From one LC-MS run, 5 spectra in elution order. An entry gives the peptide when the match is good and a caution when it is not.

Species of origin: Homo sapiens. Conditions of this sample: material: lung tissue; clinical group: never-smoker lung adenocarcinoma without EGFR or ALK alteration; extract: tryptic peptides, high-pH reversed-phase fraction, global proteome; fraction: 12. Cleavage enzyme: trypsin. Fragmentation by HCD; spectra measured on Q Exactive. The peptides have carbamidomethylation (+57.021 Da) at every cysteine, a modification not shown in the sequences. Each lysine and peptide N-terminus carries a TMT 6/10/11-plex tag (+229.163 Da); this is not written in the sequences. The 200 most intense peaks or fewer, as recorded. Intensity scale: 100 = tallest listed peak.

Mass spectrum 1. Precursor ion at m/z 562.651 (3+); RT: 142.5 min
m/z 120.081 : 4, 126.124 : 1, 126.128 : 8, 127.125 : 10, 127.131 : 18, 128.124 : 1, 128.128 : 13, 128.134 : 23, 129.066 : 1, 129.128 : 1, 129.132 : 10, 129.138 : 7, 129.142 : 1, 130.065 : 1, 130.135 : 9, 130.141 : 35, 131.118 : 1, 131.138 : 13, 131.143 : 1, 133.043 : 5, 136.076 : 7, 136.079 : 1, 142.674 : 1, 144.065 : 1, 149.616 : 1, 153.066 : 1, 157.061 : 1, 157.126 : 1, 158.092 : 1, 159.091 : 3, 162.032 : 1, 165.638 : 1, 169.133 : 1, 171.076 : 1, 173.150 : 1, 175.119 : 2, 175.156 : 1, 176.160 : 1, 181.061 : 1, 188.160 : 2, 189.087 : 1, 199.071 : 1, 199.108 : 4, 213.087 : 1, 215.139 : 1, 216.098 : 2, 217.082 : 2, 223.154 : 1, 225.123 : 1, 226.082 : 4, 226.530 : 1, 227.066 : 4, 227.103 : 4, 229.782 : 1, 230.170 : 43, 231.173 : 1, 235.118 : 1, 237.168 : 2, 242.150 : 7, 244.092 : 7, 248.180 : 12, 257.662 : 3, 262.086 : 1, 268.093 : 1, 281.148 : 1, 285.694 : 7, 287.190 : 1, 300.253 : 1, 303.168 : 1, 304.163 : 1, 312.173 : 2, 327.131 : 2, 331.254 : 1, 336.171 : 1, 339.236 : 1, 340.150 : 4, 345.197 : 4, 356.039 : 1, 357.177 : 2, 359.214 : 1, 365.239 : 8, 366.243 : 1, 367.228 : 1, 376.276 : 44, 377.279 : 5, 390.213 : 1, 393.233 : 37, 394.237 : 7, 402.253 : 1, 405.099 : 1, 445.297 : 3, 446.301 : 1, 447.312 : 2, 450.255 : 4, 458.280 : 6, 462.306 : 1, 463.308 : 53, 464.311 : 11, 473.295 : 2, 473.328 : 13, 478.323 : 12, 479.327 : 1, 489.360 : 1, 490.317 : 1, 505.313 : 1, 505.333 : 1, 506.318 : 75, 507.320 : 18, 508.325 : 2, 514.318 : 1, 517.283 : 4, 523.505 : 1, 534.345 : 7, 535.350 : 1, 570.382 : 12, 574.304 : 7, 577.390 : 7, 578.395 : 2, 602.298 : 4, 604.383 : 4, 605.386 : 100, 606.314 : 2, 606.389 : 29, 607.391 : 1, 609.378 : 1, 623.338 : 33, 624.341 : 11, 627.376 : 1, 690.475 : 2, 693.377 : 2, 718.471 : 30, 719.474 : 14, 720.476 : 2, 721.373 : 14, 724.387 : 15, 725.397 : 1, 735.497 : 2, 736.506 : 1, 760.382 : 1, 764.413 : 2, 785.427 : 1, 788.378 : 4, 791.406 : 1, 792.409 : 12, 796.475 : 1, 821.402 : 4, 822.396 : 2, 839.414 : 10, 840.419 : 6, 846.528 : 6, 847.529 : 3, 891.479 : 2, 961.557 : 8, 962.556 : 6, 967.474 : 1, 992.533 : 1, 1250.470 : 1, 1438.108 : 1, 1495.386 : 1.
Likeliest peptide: YIVLQDTCSK isolated at M+1 (0.99)
Elemental formula: C69[13C]8H127N15[15N]2O22S
Cleavages seen: 9 of 9
Protein: Collagen alpha-2(V) chain (COL5A2, P05997)
Fragment assignments:
tag reporter	126.124
tag reporter	126.128
tag reporter	127.125
tag reporter	127.131
tag reporter	128.124
tag reporter	128.128
tag reporter	128.134
tag reporter	129.128
tag reporter	129.132
tag reporter	129.138
tag reporter	129.142
tag reporter	130.135
tag reporter	130.141
tag reporter	131.138
tag reporter	131.143
imm C(cam)	133.043
imm Y	136.076
int DT-CO	189.087
int DT-H2O	199.071
int QD-CO	216.098
int DT	217.082
y2-H2O(2+)	223.154
intact tag	230.170
intact tag 13C	231.173
int LQ	242.150
int QD	244.092
int TC	262.086
y3-H2O(2+)	303.168
y3(2+)	312.173
int LQD	357.177
a1	365.239
a1 13C	366.243
y1	376.276
y1 13C	377.279
b1	393.233
b1 13C	394.237
y2-H2O	445.297
y2-H2O 13C	446.301
y2	463.308
y2 13C	464.311
a2	478.323
a2 13C	479.327
b2	506.318
b2 13C	507.320
b2 13C2	508.325
a3	577.390
a3 13C	578.395
b3	605.386
y3-NH3	606.314
b3 13C	606.389
b3 13C2	607.391
y3	623.338
y3 13C	624.341
a4	690.475
b4	718.471
b4 13C	719.474
b4 13C2	720.476
y4	724.387
y5-H2O	821.402
y5	839.414
y5 13C	840.419
b5	846.528
b5 13C	847.529
b6	961.557
b6 13C	962.556
y6	967.474

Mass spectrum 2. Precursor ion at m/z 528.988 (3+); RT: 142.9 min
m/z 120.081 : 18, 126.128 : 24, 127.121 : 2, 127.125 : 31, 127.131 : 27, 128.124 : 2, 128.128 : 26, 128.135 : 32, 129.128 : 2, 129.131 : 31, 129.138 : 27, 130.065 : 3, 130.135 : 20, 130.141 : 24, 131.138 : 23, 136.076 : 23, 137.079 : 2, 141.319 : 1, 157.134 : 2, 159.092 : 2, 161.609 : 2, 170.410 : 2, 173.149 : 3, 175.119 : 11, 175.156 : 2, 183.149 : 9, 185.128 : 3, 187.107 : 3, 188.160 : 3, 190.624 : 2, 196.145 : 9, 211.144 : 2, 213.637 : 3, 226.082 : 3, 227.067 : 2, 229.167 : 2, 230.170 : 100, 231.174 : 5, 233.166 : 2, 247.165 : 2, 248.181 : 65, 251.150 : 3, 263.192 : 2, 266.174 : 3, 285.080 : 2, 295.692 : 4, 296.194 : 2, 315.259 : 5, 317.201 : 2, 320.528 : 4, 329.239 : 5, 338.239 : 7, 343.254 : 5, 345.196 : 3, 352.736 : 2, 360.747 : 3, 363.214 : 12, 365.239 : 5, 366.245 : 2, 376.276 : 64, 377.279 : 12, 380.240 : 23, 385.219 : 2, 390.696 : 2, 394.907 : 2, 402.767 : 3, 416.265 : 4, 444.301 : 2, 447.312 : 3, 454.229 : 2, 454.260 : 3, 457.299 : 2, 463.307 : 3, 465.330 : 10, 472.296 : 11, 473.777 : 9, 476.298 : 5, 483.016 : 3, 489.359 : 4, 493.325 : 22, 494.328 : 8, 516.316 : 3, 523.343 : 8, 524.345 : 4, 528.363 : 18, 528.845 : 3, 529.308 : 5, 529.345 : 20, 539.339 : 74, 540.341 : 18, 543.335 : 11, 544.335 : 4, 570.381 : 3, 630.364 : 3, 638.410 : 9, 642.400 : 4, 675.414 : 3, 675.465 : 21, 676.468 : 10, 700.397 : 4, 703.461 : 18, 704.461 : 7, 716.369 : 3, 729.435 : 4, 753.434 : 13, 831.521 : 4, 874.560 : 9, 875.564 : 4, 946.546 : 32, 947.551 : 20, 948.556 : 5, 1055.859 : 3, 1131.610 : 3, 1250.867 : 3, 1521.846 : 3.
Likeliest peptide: KPM[Oxidation]DVYK isolated at M+1 (0.80); alternatively KP[Oxidation]MDVYK isolated at M+1 (0.10)
Protein: Matrix-remodeling-associated protein 5 (MXRA5, Q9NR99)
Fragment assignments (first sequence):
tag reporter	126.128
tag reporter	127.121
tag reporter	127.125
tag reporter	127.131
tag reporter	128.124
tag reporter	128.128
tag reporter	128.135
tag reporter	129.128
tag reporter	129.131
tag reporter	129.138
tag reporter	130.135
tag reporter	130.141
tag reporter	131.138
imm Y	136.076
imm Y 13C	137.079
intact tag	230.170
intact tag 13C	231.174
y1	376.276
y1 13C	377.279
b3(2+)	416.265
b4(2+)	473.777
y2	539.339
y2 13C	540.341
y3	638.410
y4	753.434
b3	831.521
b4	946.546
b4 13C	947.551
b4 13C2	948.556

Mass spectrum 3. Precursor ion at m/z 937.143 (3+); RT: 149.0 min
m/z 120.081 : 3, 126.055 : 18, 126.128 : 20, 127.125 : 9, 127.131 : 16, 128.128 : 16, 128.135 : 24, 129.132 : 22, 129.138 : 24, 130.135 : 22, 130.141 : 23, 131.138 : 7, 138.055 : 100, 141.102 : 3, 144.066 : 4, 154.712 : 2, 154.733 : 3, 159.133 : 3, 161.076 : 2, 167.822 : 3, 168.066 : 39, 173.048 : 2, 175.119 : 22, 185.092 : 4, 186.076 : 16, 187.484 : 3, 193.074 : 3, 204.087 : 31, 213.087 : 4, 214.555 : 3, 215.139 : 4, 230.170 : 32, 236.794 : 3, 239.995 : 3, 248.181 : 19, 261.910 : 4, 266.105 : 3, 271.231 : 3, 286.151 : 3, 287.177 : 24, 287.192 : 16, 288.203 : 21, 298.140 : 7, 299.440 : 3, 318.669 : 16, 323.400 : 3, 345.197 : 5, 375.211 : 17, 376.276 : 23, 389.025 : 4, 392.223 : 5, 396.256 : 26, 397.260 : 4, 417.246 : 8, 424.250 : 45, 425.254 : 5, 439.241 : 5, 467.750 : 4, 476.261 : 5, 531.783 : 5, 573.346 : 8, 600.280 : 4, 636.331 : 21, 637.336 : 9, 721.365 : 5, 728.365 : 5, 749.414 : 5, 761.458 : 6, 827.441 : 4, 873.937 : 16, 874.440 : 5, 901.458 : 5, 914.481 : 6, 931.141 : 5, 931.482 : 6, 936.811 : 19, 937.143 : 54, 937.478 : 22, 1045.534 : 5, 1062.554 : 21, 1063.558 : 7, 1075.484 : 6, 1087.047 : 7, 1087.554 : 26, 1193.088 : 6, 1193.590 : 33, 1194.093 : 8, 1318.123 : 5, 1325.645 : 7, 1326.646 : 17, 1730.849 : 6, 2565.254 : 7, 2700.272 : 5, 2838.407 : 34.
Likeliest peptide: GHPDLQGQPAEEIFESVGDRELR isolated at M+1 (0.99)
Elemental formula: C118[13C]4H191N34[15N]O41
Cleavages seen: 11 of 22
Protein: Protein ERGIC-53 (LMAN1, P49257)
Fragment assignments:
imm F	120.081
tag reporter	126.128
tag reporter	127.125
tag reporter	127.131
tag reporter	128.128
tag reporter	128.135
tag reporter	129.132
tag reporter	129.138
tag reporter	130.135
tag reporter	130.141
tag reporter	131.138
y1	175.119
intact tag	230.170
y4(2+)	287.177
b1	287.192
y2	288.203
int PAE	298.140
b4(2+)	318.669
b5(2+)	375.211
a2	396.256
a2 13C	397.260
y3	417.246
b2	424.250
b2 13C	425.254
b6(2+)	439.241
b7(2+)	467.750
b8(2+)	531.783
y4	573.346
b4	636.331
b4 13C	637.336
y6-NH3	728.365
b5	749.414
y7-NH3	827.441
y15(2+)	873.937
y15(2+) 13C	874.440
precursor-NH3(3+)	931.141
precursor-NH3(3+) 13C	931.482
precursor(3+)	936.811
precursor(3+) 13C	937.143
precursor(3+) 13C2	937.478
b8-NH3	1045.534
b8	1062.554
b8 13C	1063.558
y19(2+)	1087.047
y19(2+) 13C	1087.554
y21(2+)	1193.088
y21(2+) 13C	1193.590
y21(2+) 13C2	1194.093

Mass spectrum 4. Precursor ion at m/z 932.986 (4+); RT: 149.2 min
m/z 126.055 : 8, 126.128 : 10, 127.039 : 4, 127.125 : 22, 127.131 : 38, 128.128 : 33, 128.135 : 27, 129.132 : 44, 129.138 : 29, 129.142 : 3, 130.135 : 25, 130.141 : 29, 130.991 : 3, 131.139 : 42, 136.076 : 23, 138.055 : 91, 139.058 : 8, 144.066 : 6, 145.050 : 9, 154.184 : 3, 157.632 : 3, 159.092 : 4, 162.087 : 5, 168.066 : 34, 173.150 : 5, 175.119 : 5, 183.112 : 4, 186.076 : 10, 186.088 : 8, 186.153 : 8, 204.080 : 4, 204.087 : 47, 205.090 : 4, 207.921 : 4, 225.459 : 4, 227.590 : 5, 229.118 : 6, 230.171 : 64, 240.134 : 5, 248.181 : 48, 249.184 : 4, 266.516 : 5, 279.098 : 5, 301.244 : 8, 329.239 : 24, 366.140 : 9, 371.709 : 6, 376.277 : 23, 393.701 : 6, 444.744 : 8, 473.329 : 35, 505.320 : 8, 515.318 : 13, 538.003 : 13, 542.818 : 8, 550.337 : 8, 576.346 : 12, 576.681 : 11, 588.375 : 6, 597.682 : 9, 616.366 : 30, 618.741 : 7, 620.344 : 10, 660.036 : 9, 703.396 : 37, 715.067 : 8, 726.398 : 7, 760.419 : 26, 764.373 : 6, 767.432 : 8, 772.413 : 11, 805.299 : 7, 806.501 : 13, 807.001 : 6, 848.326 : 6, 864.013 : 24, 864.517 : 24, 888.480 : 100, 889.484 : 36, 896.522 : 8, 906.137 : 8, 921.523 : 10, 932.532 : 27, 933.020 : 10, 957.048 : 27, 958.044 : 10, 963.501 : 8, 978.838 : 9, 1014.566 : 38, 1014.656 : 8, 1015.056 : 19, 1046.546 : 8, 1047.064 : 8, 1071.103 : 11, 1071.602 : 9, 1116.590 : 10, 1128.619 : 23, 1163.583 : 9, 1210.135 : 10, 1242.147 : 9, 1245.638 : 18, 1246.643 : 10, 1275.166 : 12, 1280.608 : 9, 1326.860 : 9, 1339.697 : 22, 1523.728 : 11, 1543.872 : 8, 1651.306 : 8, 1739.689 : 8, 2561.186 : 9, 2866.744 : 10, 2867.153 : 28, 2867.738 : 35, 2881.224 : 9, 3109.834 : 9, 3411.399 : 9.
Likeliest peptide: VWTSGQVEEYDLDADDINSRVEM[Oxidation]KPK isolated at M+1 (0.98)
Elemental formula: C154[13C]12H262N37[15N]3O54S
Cleavages seen: 12 of 25
Protein: Aquaporin-1 (AQP1, P29972)
Fragment assignments:
tag reporter	126.128
tag reporter	127.125
tag reporter	127.131
tag reporter	128.128
tag reporter	128.135
tag reporter	129.132
tag reporter	129.138
tag reporter	129.142
tag reporter	130.135
tag reporter	130.141
tag reporter	131.139
imm Y	136.076
imm W	159.092
intact tag	230.171
a1	301.244
b1	329.239
y1	376.277
y2	473.329
b2	515.318
a3	588.375
y11(3+)	597.682
b3	616.366
b4	703.396
b5	760.419
b6	888.480
b6 13C	889.484
b8	1116.590
y17(2+)	1242.147
b9	1245.638
b9 13C	1246.643
b11	1523.728

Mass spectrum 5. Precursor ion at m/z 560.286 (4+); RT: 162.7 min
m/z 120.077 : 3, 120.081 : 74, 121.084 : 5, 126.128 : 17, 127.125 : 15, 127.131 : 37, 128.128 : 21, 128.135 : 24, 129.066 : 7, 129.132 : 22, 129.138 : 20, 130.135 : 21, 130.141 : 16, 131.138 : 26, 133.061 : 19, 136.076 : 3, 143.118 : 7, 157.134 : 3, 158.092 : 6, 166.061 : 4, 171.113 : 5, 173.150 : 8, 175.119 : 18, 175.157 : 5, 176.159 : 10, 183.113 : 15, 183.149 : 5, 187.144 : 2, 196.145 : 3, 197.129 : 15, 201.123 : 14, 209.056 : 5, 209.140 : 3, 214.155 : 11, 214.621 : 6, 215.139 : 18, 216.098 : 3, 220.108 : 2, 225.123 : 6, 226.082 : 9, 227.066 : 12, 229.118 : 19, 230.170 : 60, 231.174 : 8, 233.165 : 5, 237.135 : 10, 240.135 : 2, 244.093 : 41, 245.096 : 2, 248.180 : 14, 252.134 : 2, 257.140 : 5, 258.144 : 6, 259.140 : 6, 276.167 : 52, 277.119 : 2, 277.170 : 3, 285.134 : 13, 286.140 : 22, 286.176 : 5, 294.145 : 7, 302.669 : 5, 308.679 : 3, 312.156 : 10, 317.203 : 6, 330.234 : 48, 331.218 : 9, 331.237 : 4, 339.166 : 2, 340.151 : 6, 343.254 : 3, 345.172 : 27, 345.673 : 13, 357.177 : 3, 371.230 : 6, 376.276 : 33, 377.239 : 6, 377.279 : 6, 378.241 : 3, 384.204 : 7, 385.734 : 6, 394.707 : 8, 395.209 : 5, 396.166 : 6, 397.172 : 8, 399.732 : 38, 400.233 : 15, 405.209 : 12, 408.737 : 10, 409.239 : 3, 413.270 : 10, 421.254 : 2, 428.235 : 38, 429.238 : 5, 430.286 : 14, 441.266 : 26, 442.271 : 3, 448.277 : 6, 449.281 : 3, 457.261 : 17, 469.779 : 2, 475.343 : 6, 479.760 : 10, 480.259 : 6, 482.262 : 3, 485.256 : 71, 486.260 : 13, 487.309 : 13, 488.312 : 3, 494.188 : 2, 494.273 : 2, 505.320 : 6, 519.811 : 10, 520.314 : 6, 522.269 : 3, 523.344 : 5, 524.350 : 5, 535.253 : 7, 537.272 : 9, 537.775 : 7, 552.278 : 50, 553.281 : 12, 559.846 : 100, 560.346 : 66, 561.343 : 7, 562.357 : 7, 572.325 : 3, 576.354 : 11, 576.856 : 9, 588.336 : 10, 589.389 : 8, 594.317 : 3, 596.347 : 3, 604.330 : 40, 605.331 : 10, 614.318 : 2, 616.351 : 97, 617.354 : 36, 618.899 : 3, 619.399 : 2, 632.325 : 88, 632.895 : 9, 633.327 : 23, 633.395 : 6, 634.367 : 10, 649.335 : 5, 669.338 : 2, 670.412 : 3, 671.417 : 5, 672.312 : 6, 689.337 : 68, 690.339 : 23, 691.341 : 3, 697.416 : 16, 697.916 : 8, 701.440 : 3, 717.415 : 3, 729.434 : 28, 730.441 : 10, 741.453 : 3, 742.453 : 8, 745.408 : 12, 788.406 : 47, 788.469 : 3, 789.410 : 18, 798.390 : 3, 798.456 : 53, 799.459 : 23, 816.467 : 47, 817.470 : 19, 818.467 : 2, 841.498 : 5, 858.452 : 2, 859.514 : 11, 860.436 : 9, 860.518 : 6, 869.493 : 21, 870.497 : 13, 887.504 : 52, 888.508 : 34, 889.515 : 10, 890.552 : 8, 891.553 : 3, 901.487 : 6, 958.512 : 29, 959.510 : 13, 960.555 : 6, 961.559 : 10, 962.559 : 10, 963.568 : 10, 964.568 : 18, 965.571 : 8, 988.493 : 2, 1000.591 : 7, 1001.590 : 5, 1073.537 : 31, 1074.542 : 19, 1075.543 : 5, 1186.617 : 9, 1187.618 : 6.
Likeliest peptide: M[Oxidation]NGFIDQIDGIVHFETR isolated at M+1 (0.90); alternatively M[Oxidation]N[Deamidated]GFIDQIDGIVHFETR (0.05)
Elemental formula: C96[13C]4H154N25[15N]O30S
Cleavages seen: 10 of 16
Protein: COP9 signalosome complex subunit 4 (COPS4, Q9BT78)
Fragment assignments (first sequence):
imm F	120.081
imm F 13C	121.084
tag reporter	126.128
tag reporter	127.125
tag reporter	127.131
tag reporter	128.128
tag reporter	128.135
tag reporter	129.132
tag reporter	129.138
tag reporter	130.135
tag reporter	130.141
tag reporter	131.138
y1-NH3	158.092
y1	175.119
intact tag	230.170
intact tag 13C	231.174
y2-NH3	259.140
y2	276.167
y2 13C	277.170
int IDG	286.140
y5(2+)	345.172
y5(2+) 13C	345.673
int IDQ	357.177
int VHF	384.204
y6(2+)	394.707
y6(2+) 13C	395.209
y3	405.209
y8(2+)	479.760
y8(2+) 13C	480.259
y4-NH3	535.253
y9(2+)	537.272
y9(2+) 13C	537.775
y4	552.278
y4 13C	553.281
y11-NH3(2+)	649.335
y5-NH3	672.312
y5	689.337
y5 13C	690.339
y5 13C2	691.341
y6	788.406
y6 13C	789.410
y7	901.487
y8	958.512
y8 13C	959.510
y9	1073.537
y9 13C	1074.542
y9 13C2	1075.543
y10	1186.617
y10 13C	1187.618